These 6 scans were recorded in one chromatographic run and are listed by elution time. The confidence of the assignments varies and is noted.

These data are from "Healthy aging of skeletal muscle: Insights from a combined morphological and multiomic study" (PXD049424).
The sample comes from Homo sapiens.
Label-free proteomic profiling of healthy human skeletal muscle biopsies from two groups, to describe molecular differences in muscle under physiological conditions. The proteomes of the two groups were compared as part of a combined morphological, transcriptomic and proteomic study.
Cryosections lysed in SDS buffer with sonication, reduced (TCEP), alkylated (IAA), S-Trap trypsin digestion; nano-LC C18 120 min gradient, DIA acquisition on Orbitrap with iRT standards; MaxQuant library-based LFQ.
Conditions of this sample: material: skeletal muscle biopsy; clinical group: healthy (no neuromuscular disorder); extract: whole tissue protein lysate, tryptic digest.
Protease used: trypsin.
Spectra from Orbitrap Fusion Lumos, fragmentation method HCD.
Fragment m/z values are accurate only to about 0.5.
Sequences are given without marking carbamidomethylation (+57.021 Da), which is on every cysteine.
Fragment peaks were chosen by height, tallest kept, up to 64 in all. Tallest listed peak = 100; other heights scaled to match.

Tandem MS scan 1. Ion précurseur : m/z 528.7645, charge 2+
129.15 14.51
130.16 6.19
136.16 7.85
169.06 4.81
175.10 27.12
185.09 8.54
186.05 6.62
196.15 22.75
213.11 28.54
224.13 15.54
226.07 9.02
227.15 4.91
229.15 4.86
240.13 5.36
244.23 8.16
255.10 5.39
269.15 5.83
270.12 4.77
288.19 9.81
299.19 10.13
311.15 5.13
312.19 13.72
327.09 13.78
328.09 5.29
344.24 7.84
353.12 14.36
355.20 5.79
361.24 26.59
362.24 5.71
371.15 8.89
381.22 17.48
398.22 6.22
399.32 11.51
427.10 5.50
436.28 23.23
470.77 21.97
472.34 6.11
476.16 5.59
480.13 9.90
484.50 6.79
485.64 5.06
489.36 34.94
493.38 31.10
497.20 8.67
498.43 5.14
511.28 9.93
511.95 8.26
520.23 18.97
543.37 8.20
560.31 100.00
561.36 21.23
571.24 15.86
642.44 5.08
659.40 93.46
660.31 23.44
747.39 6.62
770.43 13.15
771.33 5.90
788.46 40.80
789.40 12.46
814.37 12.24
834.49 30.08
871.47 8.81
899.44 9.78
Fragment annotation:
175.10	y1
361.24	y2
489.36	y3
560.31	y4
659.40	y5
788.46	y6
871.47	y7
436.28	y7²⁺
493.38	y8²⁺
269.15	b3
398.22	b4
497.20	b5
344.24	y2-NH3
472.34	y3-NH3
642.44	y5-NH3
770.43	y6-H2O
169.06	b2-NH3
381.22	b4-NH3
362.24	y2 13C
561.36	y4 13C
660.31	y5 13C
789.40	y6 13C
Proposed sequence: ANT(-18.01)EVAQWR - toss-up, 55%; else ANTE(-18.01)VAQWR - long shot, 35%
The fragments leave the site open.

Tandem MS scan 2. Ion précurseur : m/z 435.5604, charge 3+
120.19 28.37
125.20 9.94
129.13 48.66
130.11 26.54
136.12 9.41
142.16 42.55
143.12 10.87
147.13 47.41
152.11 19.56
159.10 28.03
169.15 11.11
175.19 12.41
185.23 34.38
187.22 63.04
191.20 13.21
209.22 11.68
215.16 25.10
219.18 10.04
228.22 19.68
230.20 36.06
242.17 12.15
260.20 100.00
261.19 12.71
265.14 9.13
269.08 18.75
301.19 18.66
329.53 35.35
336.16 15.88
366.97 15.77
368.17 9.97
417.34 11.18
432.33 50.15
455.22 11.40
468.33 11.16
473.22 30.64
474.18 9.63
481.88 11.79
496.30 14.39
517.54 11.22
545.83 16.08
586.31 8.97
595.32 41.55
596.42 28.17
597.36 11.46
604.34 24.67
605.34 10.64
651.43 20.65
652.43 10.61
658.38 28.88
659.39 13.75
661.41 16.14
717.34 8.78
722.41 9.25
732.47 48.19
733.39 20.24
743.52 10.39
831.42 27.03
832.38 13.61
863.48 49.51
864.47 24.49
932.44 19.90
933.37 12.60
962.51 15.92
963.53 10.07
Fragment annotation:
147.13	y1
260.20	y2
595.32	y5
732.47	y6
366.97	y6²⁺
863.48	y7
962.51	y8
481.88	y8²⁺
517.54	y9²⁺
545.83	y10²⁺
215.16	b2
129.13	y1-H2O
242.17	y2-H2O
187.22	a2
432.33	y4 or y7²⁺
136.12	immonium Y
733.39	y6 13C
864.47	y7 13C
963.53	y8 13C
Proposed sequence: LTGAVMHYGN(+0.98)LK - very likely, 95%

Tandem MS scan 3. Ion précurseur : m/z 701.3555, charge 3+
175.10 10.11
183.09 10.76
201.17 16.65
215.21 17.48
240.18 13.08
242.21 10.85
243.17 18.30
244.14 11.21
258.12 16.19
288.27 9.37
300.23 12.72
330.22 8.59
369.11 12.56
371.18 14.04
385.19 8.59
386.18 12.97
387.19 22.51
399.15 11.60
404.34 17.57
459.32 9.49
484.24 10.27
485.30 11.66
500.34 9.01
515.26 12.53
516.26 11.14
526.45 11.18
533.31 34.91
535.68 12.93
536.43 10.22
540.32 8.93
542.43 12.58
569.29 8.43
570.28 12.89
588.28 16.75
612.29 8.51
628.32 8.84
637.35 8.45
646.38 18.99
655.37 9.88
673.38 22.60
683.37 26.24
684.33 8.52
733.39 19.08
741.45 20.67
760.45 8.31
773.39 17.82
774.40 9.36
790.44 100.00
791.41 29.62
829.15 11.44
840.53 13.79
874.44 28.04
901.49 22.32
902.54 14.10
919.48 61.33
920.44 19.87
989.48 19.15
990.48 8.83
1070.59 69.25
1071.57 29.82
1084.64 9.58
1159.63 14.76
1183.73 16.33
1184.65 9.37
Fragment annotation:
404.34	y3
533.31	y4
646.38	y5
733.39	y6
790.44	y7
919.48	y8
874.44	y15²⁺
242.21	b2
741.45	b6
840.53	b7
1070.59	b9
1183.73	b10
387.19	y3-NH3
515.26	y4-H2O
628.32	y5-H2O
773.39	y7-NH3
901.49	y8-H2O
774.40	y7-NH3 13C
791.41	y7 13C
902.54	y8-H2O 13C
920.44	y8 13C
1071.57	b9 13C
1184.65	b10 13C
Proposed sequence: IKLEQQ(+0.98)VDDLEGSLEQEK - very likely, 85%; else IKLEQ(+0.98)QVDDLEGSLEQEK - long shot, 10%
The fragments leave the site open.

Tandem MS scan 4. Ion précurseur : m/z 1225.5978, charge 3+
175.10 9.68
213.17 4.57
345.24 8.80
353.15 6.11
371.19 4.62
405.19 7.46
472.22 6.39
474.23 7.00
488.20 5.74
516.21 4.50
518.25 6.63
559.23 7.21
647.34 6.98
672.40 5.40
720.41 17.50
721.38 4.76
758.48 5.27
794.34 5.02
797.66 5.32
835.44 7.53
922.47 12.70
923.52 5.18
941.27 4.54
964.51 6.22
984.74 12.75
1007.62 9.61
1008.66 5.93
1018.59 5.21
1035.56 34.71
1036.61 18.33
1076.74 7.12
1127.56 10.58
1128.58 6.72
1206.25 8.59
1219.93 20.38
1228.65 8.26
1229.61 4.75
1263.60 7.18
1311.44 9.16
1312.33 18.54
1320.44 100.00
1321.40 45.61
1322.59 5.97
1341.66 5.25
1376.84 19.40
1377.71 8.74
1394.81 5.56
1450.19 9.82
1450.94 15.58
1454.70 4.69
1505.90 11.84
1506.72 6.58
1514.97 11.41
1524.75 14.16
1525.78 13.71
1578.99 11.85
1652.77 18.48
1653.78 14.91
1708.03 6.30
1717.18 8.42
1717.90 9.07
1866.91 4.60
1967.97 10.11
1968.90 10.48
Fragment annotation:
175.10	y1
345.24	y3
474.23	y4
720.41	y6
835.44	y7
964.51	y8
1127.56	y9
1228.65	y10
1653.78	y14
984.74	y17²⁺
1320.44	y23²⁺
1450.94	y25²⁺
1514.97	y26²⁺
1578.99	y27²⁺
1652.77	y28²⁺
1717.18	y29²⁺
371.19	b3
647.34	b5
922.47	b7
1035.56	b8
1263.60	b10
1394.81	b11
797.66	b13²⁺
1505.90	y26-H2O²⁺
353.15	b3-H2O
758.48	b6-NH3
1018.59	b8-NH3
1007.62	a8
1219.93	precursor-H2O³⁺
721.38	y6 13C
923.52	b7 13C
1036.61	b8 13C
1128.58	y9 13C
1229.61	y10 13C
Proposed sequence: KIEFEQFLPMMQAISNNKDQ(-17.03)ATYEDFVEGLR - long shot, 35%

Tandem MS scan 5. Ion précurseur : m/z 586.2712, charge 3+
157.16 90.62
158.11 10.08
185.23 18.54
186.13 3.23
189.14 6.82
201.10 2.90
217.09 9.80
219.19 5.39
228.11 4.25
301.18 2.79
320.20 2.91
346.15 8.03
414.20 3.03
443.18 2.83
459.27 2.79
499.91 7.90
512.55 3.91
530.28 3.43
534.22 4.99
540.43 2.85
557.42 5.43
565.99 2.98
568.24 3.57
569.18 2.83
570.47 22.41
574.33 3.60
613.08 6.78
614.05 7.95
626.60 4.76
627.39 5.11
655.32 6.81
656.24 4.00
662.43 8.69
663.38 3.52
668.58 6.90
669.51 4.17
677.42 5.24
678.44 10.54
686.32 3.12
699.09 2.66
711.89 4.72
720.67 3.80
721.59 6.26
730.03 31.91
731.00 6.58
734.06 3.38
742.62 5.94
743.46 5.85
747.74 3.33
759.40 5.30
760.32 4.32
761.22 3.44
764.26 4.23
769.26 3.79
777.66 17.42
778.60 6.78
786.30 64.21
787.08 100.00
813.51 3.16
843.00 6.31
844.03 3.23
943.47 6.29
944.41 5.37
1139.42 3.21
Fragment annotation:
219.19	y2
320.20	y3
678.44	y6
787.08	y14²⁺
185.23	b2
530.28	b5
540.43	b10²⁺
813.51	b15²⁺
157.16	a2
Proposed sequence: AISEELDHALND(-18.01)M(+15.99)TSI - likely, 65%; else AISEELDHALNDM(+15.99)T(-18.01)SI - long shot, 10%; else AISEELD(-18.01)HALNDM(+15.99)TSI - long shot, 5%
The fragments leave the site open.

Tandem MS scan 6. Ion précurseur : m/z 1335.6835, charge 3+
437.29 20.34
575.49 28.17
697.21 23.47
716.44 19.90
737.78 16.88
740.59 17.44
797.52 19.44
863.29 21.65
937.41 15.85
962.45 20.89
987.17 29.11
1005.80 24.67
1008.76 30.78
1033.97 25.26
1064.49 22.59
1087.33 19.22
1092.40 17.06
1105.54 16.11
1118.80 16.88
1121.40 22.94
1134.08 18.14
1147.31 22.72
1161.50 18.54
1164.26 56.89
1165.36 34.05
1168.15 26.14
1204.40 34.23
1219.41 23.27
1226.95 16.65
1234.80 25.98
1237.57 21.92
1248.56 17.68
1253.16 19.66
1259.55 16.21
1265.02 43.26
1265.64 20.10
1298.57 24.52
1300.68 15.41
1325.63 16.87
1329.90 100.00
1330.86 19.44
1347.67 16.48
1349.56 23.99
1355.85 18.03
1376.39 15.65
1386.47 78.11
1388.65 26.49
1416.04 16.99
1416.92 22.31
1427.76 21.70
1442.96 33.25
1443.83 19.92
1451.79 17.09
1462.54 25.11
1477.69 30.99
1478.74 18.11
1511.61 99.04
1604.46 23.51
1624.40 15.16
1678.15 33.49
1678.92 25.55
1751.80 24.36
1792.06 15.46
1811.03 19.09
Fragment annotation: none
Proposed sequence: not identified